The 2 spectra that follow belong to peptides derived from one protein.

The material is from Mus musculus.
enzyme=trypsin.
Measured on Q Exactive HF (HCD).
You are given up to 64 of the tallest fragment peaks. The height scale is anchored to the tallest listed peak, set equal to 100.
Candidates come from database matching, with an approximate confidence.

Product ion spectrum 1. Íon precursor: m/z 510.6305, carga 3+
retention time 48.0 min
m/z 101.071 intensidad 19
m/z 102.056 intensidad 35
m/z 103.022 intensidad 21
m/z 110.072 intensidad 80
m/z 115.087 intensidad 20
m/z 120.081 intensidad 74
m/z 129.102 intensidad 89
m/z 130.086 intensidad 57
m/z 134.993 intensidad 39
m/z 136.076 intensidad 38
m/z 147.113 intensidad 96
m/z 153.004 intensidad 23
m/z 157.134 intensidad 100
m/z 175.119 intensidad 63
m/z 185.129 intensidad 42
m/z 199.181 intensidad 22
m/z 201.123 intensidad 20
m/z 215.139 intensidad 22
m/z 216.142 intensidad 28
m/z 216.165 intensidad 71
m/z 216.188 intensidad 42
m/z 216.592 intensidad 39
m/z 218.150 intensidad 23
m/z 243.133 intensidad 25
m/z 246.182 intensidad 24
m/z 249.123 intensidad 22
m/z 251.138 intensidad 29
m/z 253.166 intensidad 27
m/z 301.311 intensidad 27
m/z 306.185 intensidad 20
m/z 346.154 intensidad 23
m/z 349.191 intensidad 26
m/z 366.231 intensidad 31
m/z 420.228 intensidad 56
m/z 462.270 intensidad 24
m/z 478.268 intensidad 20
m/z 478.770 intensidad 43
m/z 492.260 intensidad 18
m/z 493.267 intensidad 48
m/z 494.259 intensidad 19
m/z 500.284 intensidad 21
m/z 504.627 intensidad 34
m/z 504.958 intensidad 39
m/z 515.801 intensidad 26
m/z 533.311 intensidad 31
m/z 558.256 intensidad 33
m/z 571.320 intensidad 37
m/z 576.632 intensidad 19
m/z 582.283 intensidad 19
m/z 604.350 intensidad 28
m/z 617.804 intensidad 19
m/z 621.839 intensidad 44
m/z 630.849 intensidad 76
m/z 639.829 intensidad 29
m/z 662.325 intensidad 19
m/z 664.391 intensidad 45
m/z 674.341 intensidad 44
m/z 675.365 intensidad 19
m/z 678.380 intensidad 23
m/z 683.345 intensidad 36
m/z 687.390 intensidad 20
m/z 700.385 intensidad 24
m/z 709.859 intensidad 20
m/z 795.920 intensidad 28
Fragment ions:
y1 175.119
y4 462.270
y6²⁺ 366.231
y9²⁺ 515.801
y11²⁺ 630.849
b4 500.284
b5 571.320
b8²⁺ 478.268
b11²⁺ 621.839
b12²⁺ 678.380
y12-NH3²⁺ 700.385
b2-NH3 253.166
precursor-H2O³⁺ 504.627
precursor-NH3³⁺ 504.958
imm. E 102.056
Peptide matches: {"LRTEAVERLSSLR": "99%"}
Likely also present: ALAGHGGSRQLTESAAIACVK/4 at m/z 510.77, with y1 147.113, b2 185.129, y2 246.182, y3 349.191, y4 420.228, y5 533.311, y6 604.350

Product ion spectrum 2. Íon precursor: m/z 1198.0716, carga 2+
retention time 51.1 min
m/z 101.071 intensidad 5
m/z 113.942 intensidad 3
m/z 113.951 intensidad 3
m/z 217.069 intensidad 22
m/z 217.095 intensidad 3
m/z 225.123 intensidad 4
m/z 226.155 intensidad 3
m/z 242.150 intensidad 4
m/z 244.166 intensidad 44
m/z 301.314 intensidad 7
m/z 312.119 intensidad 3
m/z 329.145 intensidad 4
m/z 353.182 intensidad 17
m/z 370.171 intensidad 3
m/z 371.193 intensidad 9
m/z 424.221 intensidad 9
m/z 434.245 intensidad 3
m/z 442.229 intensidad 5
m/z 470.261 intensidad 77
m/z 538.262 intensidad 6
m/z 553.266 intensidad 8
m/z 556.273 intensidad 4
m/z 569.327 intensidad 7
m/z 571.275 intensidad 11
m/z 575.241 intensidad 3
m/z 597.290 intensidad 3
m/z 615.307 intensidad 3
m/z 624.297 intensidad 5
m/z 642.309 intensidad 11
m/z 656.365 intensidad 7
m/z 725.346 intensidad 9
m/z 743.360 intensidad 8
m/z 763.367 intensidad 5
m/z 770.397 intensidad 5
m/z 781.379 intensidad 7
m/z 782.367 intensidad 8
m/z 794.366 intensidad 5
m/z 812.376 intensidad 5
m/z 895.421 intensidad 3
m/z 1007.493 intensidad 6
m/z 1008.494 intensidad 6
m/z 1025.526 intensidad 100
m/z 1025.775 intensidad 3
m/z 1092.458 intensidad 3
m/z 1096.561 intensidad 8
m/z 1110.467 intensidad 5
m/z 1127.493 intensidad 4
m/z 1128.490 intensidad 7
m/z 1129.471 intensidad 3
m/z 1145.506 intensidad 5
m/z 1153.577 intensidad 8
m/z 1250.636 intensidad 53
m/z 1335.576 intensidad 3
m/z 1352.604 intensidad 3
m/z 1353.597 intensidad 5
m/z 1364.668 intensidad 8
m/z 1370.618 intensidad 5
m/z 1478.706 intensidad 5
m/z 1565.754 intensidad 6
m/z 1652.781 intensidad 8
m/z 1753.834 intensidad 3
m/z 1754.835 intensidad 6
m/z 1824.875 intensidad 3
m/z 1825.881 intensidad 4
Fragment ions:
y2 244.166
y4 470.261
y5 569.327
y6 656.365
y7 770.397
y10 1025.526
y11 1096.561
y12 1153.577
y13 1250.636
y14 1364.668
y15 1478.706
y16 1565.754
y17 1652.781
y18 1753.834
y19 1824.875
b3 371.193
b4 442.229
b5 571.275
b6 642.309
b7 743.360
b11 1145.506
b14 1370.618
y2-H2O 226.155
y10-NH3 1008.494
b2-H2O 225.123
b3-H2O 353.182
b4-H2O 424.221
b5-H2O 553.266
b6-H2O 624.297
b7-H2O 725.346
b8-H2O 812.376
b11-H2O 1127.493
b11-NH3 1128.490
b14-H2O 1352.604
b14-NH3 1353.597
internal-LQ 242.150
internal-QAE 329.145
internal-PGTN 370.171
internal-PGTNSV 556.273
imm. Q 101.071
y18 M+1 1754.835
y19 M+1 1825.881
Peptide matches: {"ELQAEATSSNNPGAPGTNSVPEPK": "99%"}

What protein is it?
UBX domain-containing protein 6 (Ubxn6, Q99PL6).

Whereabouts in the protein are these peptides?
ELQAEATSSNNPGAPGTNSVPEPK (86-109), LRTEAVERLSSLR (306-318).

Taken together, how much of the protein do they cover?
Coverage = 37/442 residues = 8%.